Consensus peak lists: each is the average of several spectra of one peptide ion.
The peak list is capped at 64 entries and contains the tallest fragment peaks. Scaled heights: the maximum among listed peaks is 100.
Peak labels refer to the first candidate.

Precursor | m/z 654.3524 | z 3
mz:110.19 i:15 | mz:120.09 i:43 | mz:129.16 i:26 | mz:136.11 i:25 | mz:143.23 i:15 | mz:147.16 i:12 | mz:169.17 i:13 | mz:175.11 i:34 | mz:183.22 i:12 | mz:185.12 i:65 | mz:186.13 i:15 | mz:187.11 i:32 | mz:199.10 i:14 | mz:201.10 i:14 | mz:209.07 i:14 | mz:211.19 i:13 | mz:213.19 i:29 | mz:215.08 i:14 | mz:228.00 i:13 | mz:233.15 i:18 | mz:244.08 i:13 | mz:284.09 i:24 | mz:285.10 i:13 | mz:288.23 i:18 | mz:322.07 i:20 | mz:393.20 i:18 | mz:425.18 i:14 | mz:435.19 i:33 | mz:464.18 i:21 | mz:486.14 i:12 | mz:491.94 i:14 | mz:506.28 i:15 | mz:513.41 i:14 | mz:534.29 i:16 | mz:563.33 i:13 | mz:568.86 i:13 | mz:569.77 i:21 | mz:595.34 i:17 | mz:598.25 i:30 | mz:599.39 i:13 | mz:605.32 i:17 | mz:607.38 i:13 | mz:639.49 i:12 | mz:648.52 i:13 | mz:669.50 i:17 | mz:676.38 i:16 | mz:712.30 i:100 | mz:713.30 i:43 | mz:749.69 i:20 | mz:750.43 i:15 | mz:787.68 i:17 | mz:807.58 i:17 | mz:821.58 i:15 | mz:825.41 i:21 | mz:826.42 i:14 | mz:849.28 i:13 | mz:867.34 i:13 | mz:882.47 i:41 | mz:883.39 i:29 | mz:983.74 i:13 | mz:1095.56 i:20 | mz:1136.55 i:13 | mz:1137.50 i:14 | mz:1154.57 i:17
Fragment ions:
mz,ion
175.11,y1
288.23,y2
435.19,y3
598.25,y4
712.30,y5
825.41,y6
882.47,y7
1154.57,y11
213.19,b2
284.09,b3
534.29,b5
605.32,b6
676.38,b7
1136.55,b13
1137.50,y11-NH3
185.12,a2
506.28,a5
568.86,b13 2+ or y11-H2O 2+
120.09,imm(F)
136.11,imm(Y)
599.39,y4 isotope
713.30,y5 isotope
826.42,y6 isotope
883.39,y7 isotope
Top hit: IVAIHAAMGGGTGLNYFLR (confident, 99%)
Molecular formula: C89H141N25O23S
Backbone bonds with an ion: 13 of 18
Order taken from the database: I1-V2, I4-H5, G9-T12

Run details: The material is from Zea mays. Precursor fragmentation: HCD. Expect fragment mass errors of up to 0.5 m/z.